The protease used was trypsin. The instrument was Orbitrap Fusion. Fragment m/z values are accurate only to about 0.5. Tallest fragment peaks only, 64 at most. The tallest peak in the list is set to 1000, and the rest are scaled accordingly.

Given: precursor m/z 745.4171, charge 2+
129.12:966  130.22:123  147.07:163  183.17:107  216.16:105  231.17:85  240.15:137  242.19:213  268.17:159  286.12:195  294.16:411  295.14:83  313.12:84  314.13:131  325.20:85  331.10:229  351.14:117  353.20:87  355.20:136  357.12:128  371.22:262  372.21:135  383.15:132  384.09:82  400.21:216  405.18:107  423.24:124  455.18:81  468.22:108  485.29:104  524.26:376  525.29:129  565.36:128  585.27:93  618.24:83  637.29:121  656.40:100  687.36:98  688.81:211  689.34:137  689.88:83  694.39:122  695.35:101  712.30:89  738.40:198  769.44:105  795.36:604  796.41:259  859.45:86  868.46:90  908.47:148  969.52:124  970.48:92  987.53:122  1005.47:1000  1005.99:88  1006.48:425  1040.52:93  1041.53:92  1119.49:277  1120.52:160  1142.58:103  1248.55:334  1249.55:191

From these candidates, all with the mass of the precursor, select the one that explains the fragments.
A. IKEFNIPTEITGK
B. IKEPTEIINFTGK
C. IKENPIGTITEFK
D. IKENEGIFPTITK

IKENPIGTITEFK, option C. The number of matched b and y ions is 6 for A, 7 for B, 17 for C and 9 for D.

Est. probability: 99%
Assignments: y9 (1005.47); y1-H2O (129.12); y7 (795.36); y2 (294.16); y4 (524.26); y11 (1248.55); y10 (1119.49); b3 (371.22); y7 M+1 (796.41); b2 (242.19); y12^2+ (688.81); y6 (738.40); y11 M+1 (1249.55); y1 (147.07); y10 M+1 (1120.52); y8 (908.47); y4 M+1 (525.29); b5-NH3 (565.36); y3 (423.24); y9-H2O (987.53); y5 (637.29); b4-NH3 (468.22); y3-H2O (405.18); b4 (485.29); b3-H2O (353.20)